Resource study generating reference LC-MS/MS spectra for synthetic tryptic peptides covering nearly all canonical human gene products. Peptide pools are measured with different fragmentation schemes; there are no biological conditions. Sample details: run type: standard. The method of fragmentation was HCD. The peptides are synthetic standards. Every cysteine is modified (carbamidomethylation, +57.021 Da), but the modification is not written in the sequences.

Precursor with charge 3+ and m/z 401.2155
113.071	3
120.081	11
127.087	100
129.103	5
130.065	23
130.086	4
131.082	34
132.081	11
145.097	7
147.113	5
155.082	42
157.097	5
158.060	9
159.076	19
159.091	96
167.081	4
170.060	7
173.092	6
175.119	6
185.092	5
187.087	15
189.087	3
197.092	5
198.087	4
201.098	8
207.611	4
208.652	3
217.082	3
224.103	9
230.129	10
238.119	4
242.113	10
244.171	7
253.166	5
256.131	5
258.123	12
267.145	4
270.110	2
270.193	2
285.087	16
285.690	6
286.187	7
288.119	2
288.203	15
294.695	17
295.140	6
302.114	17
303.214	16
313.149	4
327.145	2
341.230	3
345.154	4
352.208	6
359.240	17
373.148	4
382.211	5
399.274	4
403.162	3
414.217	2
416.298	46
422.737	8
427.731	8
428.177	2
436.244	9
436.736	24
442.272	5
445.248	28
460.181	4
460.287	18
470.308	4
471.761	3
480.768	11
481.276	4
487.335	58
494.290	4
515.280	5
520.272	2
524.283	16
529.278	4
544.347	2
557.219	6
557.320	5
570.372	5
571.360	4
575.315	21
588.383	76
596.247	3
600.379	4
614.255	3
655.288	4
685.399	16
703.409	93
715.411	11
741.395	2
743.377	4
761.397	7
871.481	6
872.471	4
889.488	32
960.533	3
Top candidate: GPSAWDTAIRK (99%)
PTMs: none
Monoisotopic mass: 1200.6251 Da
Mass error: -0.4 ppm
Bonds covered: 10 of 10
Neutral mass: 1200.625 Da
Order not fixed by the main ion series: none
Peak identities: 127.087: a2, 129.103: y1-H2O, 130.086: y1-NH3, 131.082: int(SA-CO), 145.097: int(TA-CO), 147.113: y1, 155.082: b2, 157.097: int(PS-CO), 159.076: int(SA), 159.091: immonium W, 167.081: int(PS-H2O), 173.092: int(TA), 185.092: int(PS), 189.087: int(DT-CO), 208.652: y3^2+, 217.082: int(DT), 224.103: b3-H2O, 230.129: int(AW-CO), 238.119: int(PSA-H2O), 242.113: b3, 244.171: y4^2+, 256.131: int(PSA), 258.123: int(AW), 270.110: int(DTA-H2O), 270.193: int(IR), 285.690: y5-H2O^2+, 286.187: y2-NH3, 288.119: int(DTA), 294.695: y5^2+, 295.140: b4-H2O, 302.114: int(WD), 303.214: y2, 313.149: b4, 327.145: int(SAW-H2O), 341.230: int(AIR), 345.154: int(SAW), 352.208: y6^2+, 373.148: int(AWD), 382.211: y10^3+, 399.274: y3-NH3, 403.162: int(WDT), 416.298: y3, 436.244: y7-H2O^2+, 436.736: y7-NH3^2+, 445.248: y7^2+, 460.181: int(SAWD), 470.308: y4-NH3, 471.761: y8-H2O^2+, 480.768: y8^2+, 487.335: y4, 515.280: y9-H2O^2+, 524.283: y9^2+, 570.372: y5-H2O, 571.360: y5-NH3, 588.383: y5, 596.247: b6-H2O, 614.255: b6, 685.399: y6-H2O, 703.409: y6, 871.481: y7-H2O, 889.488: y7, 960.533: y8